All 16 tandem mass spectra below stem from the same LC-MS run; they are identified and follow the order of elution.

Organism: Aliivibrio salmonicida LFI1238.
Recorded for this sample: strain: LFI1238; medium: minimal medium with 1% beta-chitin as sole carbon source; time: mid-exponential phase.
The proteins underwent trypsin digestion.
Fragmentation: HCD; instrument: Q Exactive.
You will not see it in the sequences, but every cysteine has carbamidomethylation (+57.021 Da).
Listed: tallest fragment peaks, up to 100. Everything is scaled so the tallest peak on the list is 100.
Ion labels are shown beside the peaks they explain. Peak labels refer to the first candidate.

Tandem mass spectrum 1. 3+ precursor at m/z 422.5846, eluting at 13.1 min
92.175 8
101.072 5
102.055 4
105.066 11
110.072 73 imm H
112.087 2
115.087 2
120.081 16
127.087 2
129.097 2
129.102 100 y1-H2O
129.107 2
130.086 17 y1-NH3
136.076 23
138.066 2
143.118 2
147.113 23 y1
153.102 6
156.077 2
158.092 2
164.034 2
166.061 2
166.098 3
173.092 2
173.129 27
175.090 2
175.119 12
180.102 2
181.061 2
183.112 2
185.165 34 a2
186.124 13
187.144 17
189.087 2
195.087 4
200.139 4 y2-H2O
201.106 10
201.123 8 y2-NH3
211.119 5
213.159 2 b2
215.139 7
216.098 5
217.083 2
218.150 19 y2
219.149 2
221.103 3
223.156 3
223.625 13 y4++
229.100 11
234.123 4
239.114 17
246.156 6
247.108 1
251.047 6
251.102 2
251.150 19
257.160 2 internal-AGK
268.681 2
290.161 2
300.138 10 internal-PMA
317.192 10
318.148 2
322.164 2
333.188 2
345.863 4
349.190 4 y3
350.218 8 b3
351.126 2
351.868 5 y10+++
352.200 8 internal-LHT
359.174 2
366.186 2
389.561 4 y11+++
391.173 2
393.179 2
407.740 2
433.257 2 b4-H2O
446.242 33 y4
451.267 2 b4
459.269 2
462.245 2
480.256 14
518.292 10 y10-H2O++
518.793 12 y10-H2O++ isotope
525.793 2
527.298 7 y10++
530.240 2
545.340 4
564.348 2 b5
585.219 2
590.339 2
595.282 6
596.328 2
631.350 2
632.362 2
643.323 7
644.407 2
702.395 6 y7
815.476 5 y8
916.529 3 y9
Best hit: VLHTLAGKPMAK (prob. 99%)

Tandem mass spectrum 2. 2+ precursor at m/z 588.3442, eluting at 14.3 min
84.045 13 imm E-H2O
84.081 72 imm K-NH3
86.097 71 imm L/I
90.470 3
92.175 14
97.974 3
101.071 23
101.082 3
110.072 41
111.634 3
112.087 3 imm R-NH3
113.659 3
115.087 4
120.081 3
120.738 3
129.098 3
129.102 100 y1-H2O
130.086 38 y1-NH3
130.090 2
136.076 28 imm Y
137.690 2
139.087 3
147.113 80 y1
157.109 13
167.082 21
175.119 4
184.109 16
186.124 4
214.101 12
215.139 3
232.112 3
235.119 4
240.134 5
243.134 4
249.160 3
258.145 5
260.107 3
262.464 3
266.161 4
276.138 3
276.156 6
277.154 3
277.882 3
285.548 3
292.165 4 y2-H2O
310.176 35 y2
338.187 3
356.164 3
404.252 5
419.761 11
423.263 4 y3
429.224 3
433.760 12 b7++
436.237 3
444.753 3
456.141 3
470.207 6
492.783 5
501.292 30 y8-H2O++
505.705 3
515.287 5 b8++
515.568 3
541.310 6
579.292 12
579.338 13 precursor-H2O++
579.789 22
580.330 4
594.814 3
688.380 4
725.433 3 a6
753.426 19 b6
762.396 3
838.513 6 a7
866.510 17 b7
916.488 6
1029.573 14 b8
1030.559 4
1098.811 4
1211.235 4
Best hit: RPEKLELYK (prob. 90%)

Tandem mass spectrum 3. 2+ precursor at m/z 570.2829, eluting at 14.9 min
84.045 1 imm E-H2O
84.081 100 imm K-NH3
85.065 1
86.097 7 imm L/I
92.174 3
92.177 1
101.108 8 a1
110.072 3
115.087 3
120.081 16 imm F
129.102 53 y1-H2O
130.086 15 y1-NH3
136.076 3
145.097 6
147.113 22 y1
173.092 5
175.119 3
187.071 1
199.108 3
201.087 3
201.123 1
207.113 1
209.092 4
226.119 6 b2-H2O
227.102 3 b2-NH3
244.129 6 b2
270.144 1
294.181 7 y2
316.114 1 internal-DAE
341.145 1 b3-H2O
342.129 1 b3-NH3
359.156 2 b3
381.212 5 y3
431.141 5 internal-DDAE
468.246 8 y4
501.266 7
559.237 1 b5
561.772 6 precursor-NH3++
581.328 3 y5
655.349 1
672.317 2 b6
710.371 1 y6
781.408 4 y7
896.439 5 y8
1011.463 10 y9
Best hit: KDDAEISSFK (prob. 99%)

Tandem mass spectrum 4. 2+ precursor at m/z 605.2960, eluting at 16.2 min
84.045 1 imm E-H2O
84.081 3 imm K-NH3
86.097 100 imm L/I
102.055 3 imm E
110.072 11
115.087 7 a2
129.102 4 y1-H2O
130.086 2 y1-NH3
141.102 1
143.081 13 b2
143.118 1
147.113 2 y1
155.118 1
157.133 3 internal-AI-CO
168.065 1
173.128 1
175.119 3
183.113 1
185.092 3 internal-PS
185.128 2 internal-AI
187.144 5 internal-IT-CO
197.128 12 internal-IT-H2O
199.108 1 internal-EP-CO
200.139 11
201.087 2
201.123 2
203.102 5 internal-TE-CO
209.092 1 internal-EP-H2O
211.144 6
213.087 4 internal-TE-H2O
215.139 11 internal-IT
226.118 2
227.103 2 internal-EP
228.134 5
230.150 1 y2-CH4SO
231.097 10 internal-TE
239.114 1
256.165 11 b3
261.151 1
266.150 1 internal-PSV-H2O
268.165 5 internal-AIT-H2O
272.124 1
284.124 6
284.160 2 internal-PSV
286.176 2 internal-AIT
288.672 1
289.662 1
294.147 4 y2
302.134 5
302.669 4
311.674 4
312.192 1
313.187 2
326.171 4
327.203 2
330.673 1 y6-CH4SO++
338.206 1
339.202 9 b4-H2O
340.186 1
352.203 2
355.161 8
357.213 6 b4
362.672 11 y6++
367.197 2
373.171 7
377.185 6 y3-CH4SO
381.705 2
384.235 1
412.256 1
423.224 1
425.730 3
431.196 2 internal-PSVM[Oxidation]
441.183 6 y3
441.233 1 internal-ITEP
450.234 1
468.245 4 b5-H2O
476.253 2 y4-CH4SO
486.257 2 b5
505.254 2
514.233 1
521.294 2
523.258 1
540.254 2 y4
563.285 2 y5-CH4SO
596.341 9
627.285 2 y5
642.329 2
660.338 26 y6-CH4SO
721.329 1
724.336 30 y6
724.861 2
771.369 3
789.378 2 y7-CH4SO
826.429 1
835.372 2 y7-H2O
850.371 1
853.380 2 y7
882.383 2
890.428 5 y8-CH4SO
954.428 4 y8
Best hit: AAITEPSVM[Oxidation]M[Oxidation]K (prob. 99%)
Probable co-eluting peptide: RINHTVELEDTACVR [z=3] - 175.119 y1 | 384.235 b3 | 505.254 y4 | 521.294 b4 | 721.329 y6 | 850.371 y7

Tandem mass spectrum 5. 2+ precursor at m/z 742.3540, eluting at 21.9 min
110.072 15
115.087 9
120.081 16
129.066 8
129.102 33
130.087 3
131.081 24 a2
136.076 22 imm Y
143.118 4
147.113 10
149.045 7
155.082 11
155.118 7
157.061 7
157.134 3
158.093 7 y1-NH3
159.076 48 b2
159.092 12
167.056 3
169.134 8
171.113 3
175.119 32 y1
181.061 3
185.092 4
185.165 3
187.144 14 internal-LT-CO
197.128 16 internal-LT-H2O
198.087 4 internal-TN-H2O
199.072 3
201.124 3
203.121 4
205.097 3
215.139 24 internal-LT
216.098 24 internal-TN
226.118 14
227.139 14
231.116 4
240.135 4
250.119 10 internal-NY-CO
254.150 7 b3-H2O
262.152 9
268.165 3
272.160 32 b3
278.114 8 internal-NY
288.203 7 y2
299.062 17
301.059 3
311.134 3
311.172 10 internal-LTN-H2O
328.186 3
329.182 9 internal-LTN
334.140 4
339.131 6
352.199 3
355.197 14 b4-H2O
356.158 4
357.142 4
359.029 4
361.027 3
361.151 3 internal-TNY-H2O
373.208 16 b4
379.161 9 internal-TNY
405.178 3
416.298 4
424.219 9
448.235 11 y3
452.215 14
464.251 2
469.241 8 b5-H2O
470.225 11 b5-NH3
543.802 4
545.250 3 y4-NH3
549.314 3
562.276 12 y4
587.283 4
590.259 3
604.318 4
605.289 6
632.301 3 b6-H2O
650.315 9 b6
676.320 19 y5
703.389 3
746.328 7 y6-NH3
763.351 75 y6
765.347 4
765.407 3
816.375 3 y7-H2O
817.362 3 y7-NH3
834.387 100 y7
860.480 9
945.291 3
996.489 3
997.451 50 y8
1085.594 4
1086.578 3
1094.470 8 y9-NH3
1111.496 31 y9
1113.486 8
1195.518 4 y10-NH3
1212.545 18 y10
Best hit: SALTNYASNNCLR (prob. 99%)

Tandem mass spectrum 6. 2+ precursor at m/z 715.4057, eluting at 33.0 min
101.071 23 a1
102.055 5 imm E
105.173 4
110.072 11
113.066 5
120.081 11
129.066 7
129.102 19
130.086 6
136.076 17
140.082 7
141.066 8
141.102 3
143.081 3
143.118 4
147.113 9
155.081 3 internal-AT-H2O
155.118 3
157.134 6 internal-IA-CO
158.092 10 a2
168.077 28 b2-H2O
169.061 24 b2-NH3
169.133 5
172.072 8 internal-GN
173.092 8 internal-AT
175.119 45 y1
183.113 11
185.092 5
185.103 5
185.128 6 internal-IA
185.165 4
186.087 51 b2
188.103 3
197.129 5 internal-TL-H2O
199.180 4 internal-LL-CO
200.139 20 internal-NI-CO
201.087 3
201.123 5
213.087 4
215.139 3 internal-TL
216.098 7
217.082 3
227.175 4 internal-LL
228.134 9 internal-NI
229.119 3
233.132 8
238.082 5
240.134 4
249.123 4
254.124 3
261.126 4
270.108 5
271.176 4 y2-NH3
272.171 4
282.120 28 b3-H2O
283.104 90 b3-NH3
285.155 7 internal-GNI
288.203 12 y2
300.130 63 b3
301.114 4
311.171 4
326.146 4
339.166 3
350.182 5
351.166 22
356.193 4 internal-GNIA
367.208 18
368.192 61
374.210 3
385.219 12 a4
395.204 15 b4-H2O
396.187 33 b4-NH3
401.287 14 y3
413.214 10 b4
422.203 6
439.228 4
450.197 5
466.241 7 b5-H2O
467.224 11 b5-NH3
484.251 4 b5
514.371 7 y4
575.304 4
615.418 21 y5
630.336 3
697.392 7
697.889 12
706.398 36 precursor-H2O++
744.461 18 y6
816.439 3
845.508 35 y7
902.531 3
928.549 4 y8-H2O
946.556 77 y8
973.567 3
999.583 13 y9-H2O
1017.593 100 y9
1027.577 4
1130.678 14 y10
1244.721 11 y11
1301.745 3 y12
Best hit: QGNIATTETLLIR (prob. 99%)

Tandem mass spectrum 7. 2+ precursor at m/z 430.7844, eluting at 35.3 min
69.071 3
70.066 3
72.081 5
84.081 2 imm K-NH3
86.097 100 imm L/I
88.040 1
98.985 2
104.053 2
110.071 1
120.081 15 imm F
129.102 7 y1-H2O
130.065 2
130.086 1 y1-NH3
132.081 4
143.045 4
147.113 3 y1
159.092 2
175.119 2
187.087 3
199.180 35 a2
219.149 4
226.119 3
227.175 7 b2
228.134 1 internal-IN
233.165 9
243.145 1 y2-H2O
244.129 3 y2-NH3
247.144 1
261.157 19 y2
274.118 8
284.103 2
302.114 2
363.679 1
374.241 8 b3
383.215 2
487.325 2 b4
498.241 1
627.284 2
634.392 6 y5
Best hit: IIFLINK (prob. 99%)

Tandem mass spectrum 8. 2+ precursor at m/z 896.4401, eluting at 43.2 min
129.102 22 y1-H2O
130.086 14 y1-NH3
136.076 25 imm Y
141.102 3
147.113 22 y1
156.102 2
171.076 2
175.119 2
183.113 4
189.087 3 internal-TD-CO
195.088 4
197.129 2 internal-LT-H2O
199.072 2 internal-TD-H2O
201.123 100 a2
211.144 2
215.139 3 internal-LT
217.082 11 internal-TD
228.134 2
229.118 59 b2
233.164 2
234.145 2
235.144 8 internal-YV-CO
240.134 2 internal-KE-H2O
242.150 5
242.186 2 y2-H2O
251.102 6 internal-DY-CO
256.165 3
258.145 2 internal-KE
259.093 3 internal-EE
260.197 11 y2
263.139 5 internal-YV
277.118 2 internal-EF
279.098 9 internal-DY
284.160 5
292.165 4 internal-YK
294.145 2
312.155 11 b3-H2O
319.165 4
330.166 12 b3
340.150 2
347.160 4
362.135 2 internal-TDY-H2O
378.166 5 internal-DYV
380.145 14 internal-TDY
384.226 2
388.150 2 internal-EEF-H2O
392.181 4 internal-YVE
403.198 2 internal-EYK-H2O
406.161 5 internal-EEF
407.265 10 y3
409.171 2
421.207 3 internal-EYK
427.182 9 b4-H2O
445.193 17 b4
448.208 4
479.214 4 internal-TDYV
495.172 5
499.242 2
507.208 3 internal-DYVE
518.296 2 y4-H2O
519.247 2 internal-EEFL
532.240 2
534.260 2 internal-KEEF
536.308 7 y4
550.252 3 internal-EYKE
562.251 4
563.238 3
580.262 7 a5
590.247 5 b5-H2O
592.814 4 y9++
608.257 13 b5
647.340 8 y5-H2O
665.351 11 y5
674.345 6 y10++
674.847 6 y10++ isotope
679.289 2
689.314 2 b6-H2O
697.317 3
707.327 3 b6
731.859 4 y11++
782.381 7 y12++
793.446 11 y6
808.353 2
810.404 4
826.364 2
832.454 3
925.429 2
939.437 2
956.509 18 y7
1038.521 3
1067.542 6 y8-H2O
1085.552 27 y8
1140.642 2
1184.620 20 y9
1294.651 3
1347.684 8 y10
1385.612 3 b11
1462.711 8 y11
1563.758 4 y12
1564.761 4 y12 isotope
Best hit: DLTDYVEYKEEFLK (prob. 99%)

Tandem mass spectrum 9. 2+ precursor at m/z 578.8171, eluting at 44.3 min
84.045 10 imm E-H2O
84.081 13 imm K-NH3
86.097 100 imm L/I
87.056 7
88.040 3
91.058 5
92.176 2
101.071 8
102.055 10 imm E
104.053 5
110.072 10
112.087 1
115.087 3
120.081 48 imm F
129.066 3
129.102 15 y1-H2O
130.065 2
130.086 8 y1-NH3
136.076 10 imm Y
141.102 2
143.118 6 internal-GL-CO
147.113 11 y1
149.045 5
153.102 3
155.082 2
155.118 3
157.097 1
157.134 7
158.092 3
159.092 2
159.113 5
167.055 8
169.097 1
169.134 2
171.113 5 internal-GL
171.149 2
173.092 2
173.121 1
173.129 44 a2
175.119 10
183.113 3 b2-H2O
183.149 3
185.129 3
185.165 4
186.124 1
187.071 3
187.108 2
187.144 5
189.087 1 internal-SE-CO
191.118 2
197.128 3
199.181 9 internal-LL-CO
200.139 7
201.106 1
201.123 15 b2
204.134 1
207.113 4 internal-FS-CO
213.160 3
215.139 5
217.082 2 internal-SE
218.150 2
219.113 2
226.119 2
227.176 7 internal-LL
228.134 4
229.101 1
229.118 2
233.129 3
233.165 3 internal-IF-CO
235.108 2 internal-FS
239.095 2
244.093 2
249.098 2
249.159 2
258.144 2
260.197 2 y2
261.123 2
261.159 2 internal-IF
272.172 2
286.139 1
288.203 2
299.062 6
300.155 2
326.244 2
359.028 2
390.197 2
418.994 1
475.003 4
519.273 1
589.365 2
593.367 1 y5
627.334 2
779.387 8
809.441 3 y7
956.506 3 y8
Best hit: SIFSEYGLLK (prob. 98%)

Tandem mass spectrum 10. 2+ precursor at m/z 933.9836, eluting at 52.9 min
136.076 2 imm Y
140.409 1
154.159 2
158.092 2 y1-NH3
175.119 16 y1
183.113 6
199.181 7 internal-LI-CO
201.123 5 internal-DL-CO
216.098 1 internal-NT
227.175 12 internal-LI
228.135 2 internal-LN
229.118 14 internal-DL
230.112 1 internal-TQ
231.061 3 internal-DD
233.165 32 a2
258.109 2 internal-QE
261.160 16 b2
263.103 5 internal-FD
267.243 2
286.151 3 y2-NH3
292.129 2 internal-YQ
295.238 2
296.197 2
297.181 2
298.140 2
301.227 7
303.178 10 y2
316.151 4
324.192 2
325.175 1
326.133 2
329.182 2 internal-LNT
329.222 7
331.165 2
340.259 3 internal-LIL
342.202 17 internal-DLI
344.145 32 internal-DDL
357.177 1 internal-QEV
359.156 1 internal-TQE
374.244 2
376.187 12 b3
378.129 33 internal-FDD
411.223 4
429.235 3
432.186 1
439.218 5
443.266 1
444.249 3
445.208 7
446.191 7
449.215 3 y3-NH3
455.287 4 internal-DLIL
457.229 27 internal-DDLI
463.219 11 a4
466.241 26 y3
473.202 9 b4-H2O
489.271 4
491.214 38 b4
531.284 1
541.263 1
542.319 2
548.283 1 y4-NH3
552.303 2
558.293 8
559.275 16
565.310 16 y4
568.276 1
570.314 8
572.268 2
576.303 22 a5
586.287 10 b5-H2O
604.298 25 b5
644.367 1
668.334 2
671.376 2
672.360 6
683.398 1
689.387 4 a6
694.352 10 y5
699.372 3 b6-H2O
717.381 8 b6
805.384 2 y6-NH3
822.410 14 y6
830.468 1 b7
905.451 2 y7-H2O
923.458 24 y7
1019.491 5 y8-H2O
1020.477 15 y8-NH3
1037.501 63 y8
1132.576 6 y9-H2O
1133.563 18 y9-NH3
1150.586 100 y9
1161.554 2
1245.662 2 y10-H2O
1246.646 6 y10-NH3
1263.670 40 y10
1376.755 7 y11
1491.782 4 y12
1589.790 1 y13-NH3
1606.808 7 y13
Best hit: LFDDLILNTQEVYQR (prob. 99%)

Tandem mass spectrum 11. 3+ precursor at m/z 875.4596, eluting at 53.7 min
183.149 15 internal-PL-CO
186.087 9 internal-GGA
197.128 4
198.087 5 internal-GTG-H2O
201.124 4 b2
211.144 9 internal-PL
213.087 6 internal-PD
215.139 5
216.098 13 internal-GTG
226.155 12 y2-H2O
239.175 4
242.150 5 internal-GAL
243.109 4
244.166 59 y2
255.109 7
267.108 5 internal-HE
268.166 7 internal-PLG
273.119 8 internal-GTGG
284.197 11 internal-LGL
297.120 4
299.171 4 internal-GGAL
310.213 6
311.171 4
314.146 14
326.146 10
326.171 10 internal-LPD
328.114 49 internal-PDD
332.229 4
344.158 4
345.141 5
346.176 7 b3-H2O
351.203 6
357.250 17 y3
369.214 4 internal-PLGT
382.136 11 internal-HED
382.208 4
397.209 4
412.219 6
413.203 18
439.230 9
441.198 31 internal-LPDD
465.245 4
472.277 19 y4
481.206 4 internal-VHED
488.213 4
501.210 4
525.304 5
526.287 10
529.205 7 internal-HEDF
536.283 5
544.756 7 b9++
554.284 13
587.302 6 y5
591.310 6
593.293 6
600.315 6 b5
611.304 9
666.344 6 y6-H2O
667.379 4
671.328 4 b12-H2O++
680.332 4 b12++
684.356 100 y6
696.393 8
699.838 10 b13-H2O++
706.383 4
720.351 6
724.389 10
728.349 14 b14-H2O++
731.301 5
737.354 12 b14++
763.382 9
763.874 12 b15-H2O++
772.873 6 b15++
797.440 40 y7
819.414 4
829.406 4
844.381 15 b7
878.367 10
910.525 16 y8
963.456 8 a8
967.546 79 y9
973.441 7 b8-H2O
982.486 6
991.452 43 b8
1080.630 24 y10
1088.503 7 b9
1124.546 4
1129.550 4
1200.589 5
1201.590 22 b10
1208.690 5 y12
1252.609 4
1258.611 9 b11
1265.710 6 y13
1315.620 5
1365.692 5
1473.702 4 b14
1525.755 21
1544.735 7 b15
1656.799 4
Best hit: ISYVHEDFPLGTGGALGLLPDDLPK (prob. 99%)

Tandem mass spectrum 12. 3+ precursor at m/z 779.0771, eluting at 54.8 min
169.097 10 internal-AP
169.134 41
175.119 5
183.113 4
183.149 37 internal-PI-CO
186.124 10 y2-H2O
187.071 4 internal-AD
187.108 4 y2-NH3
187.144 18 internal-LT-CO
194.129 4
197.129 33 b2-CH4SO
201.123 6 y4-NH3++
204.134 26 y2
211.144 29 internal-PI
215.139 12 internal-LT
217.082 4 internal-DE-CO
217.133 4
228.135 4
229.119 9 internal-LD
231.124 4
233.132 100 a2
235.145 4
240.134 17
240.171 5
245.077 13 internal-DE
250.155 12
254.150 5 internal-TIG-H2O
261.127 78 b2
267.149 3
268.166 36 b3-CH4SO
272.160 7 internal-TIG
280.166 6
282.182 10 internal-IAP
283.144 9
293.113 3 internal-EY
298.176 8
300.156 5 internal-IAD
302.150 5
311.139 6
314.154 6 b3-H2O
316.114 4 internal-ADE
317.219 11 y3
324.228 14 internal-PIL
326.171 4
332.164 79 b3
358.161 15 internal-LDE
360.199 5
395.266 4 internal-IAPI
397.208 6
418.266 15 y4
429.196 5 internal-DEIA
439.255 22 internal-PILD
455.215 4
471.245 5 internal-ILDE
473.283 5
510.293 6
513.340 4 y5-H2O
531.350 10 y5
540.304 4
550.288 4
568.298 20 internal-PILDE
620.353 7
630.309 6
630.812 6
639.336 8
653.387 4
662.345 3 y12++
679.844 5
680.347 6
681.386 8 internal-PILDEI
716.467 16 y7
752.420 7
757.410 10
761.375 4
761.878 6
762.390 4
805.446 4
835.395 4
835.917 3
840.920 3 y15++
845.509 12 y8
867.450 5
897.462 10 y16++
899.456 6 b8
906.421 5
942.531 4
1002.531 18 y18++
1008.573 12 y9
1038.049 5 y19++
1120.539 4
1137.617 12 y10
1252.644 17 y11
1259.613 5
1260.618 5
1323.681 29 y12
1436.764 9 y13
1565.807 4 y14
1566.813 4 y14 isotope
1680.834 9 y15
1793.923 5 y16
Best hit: M[Oxidation]IAPILDEIADEYEGKLTIGK (prob. 99%)

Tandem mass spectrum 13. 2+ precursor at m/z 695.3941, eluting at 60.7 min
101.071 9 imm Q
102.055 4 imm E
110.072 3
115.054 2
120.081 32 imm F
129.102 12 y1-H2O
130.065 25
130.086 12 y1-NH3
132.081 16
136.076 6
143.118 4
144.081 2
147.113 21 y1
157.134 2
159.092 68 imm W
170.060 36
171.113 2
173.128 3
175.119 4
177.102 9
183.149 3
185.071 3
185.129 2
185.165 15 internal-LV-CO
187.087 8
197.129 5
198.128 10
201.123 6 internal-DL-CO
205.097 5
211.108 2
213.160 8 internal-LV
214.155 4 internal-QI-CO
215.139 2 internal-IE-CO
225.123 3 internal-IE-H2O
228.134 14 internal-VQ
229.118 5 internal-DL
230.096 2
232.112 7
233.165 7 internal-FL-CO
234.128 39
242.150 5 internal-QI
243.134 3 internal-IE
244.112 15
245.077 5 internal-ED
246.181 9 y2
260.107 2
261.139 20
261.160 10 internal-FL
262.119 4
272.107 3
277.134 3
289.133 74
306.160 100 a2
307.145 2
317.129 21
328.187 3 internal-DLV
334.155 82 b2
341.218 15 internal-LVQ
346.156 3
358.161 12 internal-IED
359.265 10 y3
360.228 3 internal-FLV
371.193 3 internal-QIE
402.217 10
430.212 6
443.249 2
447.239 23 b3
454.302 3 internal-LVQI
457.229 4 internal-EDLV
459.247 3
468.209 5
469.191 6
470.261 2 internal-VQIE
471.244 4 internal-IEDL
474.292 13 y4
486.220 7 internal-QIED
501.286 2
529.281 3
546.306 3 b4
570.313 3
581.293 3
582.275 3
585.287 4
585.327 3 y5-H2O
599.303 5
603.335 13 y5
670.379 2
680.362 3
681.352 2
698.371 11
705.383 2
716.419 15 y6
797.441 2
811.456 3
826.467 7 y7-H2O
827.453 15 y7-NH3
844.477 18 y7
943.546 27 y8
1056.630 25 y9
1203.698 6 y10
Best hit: WFLVQIEDLVK (prob. 99%)

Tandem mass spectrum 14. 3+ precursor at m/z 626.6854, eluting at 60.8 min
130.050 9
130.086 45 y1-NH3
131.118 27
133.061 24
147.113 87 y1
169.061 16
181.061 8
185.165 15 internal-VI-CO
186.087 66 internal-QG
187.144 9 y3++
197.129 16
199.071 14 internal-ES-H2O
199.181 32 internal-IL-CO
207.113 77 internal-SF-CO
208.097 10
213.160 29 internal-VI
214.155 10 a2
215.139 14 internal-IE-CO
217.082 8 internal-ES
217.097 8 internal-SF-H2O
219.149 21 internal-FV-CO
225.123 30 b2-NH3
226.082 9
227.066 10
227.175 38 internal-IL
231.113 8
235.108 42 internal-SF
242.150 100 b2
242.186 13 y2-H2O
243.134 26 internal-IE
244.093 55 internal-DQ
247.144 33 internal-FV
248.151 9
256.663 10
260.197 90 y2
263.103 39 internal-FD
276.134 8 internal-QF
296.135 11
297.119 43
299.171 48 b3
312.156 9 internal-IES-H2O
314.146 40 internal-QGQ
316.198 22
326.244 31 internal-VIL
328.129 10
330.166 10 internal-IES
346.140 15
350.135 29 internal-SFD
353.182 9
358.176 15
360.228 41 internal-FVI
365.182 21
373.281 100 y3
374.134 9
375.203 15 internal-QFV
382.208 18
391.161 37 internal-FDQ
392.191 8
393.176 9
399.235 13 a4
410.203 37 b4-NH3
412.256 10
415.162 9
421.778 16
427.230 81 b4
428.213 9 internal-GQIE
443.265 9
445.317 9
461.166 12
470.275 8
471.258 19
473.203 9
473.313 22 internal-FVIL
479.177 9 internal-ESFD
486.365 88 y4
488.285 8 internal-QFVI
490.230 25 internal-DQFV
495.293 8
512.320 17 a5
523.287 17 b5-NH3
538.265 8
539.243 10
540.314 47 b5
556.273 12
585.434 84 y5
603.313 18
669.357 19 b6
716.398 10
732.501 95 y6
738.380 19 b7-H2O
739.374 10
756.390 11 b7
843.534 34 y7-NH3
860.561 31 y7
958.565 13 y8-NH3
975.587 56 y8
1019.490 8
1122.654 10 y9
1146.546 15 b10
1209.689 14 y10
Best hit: LQGQIESFDQFVILLK (prob. 99%)

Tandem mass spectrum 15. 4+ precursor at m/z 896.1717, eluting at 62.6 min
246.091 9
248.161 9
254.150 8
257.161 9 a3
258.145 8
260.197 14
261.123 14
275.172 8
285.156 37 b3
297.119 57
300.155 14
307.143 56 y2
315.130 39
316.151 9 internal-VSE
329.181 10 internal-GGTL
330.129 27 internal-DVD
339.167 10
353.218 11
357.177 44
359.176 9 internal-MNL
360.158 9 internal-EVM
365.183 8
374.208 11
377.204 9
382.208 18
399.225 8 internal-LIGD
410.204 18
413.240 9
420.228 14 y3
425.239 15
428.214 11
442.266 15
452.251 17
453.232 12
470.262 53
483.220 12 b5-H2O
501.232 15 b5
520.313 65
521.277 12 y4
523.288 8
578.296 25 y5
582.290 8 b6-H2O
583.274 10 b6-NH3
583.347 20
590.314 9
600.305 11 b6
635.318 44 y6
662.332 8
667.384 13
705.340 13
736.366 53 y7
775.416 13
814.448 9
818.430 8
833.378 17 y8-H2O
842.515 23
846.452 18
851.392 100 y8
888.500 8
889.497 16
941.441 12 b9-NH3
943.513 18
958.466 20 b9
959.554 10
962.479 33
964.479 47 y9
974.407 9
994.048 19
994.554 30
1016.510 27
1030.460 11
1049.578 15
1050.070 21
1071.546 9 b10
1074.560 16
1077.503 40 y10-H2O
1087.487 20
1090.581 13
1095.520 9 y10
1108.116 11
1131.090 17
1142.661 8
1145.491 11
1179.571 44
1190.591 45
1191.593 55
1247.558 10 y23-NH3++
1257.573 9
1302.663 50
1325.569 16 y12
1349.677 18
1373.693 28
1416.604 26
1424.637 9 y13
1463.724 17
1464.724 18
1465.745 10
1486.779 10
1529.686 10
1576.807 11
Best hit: ANVSEVMNLIGDVDGRDCVIVDDMIDTGGTLCK (prob. 99%)
Probable co-eluting peptide: TIINGLYSDFFPYLK [z=2] - 260.197 y2 | 442.266 b4 | 520.313 y4 | 667.384 y5 | 814.448 y6 | 1016.510 y8 | 1179.571 y9 | 1349.677 y11 | 1463.724 y12 | 1576.807 y13

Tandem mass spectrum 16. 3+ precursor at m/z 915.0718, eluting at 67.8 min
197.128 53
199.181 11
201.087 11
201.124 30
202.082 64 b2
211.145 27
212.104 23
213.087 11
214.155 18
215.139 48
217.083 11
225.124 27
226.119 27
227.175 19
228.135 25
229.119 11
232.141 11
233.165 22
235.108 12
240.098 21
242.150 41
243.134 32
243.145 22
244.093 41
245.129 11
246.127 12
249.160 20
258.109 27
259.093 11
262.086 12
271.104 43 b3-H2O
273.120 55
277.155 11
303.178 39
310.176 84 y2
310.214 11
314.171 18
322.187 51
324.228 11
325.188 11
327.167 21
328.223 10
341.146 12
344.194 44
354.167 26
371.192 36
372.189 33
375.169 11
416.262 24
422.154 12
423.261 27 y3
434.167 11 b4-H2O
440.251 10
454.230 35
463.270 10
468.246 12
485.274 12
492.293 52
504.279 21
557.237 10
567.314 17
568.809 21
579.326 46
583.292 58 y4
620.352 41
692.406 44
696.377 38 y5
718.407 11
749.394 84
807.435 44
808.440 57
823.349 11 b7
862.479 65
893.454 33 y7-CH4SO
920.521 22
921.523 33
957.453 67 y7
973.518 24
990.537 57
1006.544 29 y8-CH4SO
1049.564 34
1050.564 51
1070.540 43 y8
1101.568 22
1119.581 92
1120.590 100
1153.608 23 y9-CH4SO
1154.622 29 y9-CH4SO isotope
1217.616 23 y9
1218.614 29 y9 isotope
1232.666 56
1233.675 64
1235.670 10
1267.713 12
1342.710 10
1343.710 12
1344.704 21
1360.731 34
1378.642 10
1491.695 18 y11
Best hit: NSSYEELEQTANCFLNM[Oxidation]LCIYK (prob. 90%)